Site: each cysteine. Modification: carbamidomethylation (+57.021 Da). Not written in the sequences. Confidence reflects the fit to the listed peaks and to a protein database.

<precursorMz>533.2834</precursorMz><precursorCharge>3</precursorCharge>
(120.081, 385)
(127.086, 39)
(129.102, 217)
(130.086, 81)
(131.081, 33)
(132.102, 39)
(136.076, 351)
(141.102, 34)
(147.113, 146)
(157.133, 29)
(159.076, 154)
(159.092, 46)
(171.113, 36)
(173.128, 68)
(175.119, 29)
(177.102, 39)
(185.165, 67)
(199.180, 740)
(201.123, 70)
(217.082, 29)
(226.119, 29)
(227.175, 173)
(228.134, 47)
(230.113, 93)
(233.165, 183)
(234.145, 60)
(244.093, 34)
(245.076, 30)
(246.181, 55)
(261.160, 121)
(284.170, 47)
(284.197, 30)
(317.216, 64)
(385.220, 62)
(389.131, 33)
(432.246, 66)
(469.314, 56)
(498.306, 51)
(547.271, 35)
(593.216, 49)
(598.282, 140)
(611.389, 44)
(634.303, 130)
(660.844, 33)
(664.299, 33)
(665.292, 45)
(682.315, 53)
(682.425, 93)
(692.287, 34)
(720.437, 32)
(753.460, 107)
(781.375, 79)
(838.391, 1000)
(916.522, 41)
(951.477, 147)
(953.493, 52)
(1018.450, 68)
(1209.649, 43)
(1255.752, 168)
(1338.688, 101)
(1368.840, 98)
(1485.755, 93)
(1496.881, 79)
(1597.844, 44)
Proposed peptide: APDGNGGLYAALLTHK
Probability correct: 99%
Explained intensity: 22%; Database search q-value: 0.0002; Protein: UDP-N-acetylglucosamine diphosphorylase (NEMVEDRAFT_v1g85624, A7RL26); Protein's organism: Nematostella vectensis; Precursor neutral mass: 1596.828 Da
Peak identities: 129.102 = y1-H2O, 130.086 = y1-NH3, 136.076 = immonium Y, 141.102 = a2, 147.113 = y1, 284.170 = y2, 385.220 = y3, 498.306 = y4, 611.389 = y5, 664.299 = b8-H2O, 665.292 = b8-NH3, 682.315 = b8, 682.425 = y6, 753.460 = y7, 916.522 = y8, 1597.844 = p

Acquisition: The sample material stems from Nematostella vectensis. The peptides come from proteins digested with trypsin. The mass spectrometer was Q Exactive. Fragment m/z values are singly charged equivalents where a charge could be assigned, and as recorded otherwise.